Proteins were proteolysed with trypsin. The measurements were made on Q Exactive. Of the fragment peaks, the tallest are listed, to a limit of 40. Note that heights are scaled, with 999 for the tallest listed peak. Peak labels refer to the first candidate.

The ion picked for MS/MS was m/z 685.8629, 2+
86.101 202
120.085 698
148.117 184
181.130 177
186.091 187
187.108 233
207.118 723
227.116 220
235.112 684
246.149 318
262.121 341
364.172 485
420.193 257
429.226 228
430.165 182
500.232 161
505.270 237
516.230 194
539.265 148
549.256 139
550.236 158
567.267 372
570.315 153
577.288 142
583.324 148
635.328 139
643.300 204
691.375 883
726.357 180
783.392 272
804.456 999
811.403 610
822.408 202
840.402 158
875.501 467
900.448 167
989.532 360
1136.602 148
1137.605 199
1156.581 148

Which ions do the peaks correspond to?
y5 505.270 | y7 +SV 691.375 | y8 +L 804.456 | y9 +A 875.501 | y10 +N 989.532 | y11 +F 1136.602 | b2 +FS 235.112 | b5 +FNA 567.267 | b3-18 364.172 | b5-18 549.256 | b5-17 550.236 | a1 120.085 | a2 207.118 | a5 539.265 | internal NA 186.091 | internal SV 187.108 | internal FN 262.121 | internal SFNA 420.193 | L/I immonium 86.101 | y11 iso1 1137.605

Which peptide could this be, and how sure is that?
FSFNALSVVGDSK
Confidence: 99%
Alternatives: none found

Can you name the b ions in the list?
b2 and b5.

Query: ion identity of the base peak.
m/z 804.456 represents y8, namely the last 8 residues (LSVVGDSK), charge 1+.

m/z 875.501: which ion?
At m/z 875.501: y9, corresponding to the last 9 residues (ALSVVGDSK), charge 1+.